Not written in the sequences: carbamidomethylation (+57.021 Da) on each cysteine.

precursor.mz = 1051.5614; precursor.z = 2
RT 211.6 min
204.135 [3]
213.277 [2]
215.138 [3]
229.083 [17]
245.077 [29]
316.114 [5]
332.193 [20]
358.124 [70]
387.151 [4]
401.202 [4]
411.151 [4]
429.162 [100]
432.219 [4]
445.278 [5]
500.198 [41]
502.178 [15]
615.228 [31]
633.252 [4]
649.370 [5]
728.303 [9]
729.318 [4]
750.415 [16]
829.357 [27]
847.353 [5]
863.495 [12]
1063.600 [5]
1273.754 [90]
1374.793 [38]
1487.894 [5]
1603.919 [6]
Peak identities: y2 +GK 204.135 | y4 +GA 332.193 | y5 +L 445.278 | y7 +GF 649.370 | y8 +T 750.415 | y9 +I 863.495 | y13 1273.754 | y14 +T 1374.793 | y15 +L 1487.894 | b2 +(ac)-AD 229.083 | b3 +E 358.124 | b4 +A 429.162 | b5 +A 500.198 | b6 +D 615.228 | b7 +L 728.303 | b8 +T 829.357 | b4-H2O 411.151 | LT internal 215.138 | DE internal 245.077 | DEA internal 316.114 | DEAA internal 387.151 | ADLT internal 401.202
Proposed peptide: (ac)-ADEAADLTPITVITGFLGAGK
Probability: 0.90
PTMs: acetylation on the N-terminus
Theoretical neutral mass: 2101.0943 Da
Mass error: +6.6 ppm
Cleavages seen: 13 of 20
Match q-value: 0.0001
Measured neutral mass: 2101.108 Da
Order not fixed by the main ion series: A1-D2, P9-V12, G15-F16, G18-A19, G20-K21

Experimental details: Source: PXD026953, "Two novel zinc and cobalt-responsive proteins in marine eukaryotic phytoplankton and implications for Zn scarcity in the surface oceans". The sample: organism: Thalassiosira pseudonana; strain: CCMP1335; material: whole cells; treatment: zinc added (no cobalt); time: log phase; medium: EDTA-buffered trace metal seawater medium. Proteins were proteolysed with trypsin. The data come from Q Exactive.